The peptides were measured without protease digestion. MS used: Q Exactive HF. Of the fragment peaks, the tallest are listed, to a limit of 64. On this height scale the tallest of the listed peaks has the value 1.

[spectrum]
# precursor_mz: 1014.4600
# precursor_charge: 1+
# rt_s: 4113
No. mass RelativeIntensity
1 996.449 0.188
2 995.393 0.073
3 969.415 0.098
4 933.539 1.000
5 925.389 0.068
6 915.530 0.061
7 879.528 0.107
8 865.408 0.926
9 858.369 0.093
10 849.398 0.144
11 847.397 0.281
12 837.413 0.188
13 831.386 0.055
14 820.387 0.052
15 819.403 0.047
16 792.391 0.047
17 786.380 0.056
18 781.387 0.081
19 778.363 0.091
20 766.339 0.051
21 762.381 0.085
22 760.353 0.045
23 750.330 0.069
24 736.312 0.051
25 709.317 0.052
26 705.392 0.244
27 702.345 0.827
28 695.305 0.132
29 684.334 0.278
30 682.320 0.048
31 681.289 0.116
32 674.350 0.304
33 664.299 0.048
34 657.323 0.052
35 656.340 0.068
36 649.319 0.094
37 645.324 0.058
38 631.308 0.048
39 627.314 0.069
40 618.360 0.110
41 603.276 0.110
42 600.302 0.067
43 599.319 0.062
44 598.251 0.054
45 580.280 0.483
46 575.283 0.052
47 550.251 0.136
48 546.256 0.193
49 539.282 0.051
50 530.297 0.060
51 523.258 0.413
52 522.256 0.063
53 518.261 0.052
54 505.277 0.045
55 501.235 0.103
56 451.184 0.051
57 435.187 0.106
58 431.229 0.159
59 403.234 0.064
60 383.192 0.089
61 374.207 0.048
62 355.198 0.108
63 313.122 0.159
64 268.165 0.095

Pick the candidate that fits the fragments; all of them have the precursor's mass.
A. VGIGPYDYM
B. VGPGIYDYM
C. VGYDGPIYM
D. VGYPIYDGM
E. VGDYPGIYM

C, which is VGYDGPIYM. Totals of matched b and y ions: 4 for A, 4 for B, 8 for C, 5 for D and 6 for E.

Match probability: 99%
Peaks accounted for: [(865.408, "b8"), (702.345, "b7"), (580.280, "y5"), (523.258, "y4"), (674.350, "a7"), (847.397, "b8-H2O"), (684.334, "b7-H2O"), (837.413, "a8"), (996.449, "prec-H2O"), (313.122, "y2"), (431.229, "GPIY internal"), (695.305, "y6"), (435.187, "b4"), (268.165, "GPI internal"), (858.369, "y7"), (383.192, "DGPI internal"), (374.207, "PIY internal")]